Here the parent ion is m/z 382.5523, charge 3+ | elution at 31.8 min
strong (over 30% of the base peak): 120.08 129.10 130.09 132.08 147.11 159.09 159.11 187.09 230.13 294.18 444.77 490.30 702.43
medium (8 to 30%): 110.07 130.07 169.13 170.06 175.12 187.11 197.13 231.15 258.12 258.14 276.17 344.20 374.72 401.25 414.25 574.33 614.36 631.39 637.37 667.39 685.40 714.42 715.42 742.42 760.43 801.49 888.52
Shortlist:
* AWSVARLSQK	almost certain, 99%
Monoisotopic mass: 1144.6353 Da
Matched intensity: 48%
Bonds covered: 5 of 9
Neutral mass: 1144.635 Da
Residues whose order the peaks leave open: A1-W2, R6-Q9
Ion assignments:
129.10,y1-H2O
444.77,y8++
230.13,a2
159.09,immonium W
702.43,y6
147.11,y1
130.09,y1-NH3
685.40,y6-NH3
614.36,y5-NH3
344.20,y3-H2O
888.52,y8
258.12,b2
401.25,y7++
414.25,SVAR internal
801.49,y7
631.39,y5
258.14,y2-NH3

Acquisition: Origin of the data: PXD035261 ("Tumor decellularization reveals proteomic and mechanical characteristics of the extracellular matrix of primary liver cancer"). Sample: Homo sapiens. The protease used was trypsin. Spectra were acquired by HCD fragmentation; the instrument was Orbitrap Fusion Lumos.